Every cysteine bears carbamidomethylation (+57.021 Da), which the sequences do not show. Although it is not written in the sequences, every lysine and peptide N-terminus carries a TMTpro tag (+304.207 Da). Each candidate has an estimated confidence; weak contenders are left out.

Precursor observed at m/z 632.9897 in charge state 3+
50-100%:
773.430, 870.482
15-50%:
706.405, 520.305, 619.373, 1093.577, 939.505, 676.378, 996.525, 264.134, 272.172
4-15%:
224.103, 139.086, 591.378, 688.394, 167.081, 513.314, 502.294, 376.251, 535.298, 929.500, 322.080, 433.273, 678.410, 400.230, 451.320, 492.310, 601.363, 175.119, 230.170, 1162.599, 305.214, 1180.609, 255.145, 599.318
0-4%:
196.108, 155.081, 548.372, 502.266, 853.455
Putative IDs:
#1 AGSVSPGS[+79.9663]PPYLQPR, almost certain, 99%
Modifications: phosphorylation on S8; Mass error: +0.3 ppm; Matched intensity: 86%; Bonds covered: 12 of 14; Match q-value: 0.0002; Residues the ladder does not order: P6-S8
Fragment assignments: 155.081 [int. PG], 175.119 [y1], 255.145 [y2-NH3], 272.172 [y2], 305.214 [tag ion], 322.080 [int. PGS[+79.9663]], 376.251 [b1], 400.230 [y3], 433.273 [b2], 492.310 [a3], 502.266 [int. PYLQ], 502.294 [b3-H2O], 513.314 [y4], 520.305 [b3], 591.378 [a4], 599.318 [int. PPYLQ], 601.363 [b4-H2O], 619.373 [b4], 676.378 [y5], 678.410 [a5], 688.394 [b5-H2O], 706.405 [b5], 773.430 [y6], 853.455 [y7-NH3], 870.482 [y7], 929.500 [b8-H3PO4], 939.505 [y8-H3PO4], 996.525 [y9-H3PO4], 1093.577 [y10-H3PO4], 1180.609 [y11-H3PO4]

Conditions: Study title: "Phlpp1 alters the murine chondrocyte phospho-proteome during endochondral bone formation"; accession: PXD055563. Organism: Mus musculus. Conditions of this sample: material: chondrocytes; extract: phosphopeptide enriched (Fe-NTA); fraction: 09. Enzymatic digestion was performed using trypsin. The data come from Orbitrap Fusion Lumos.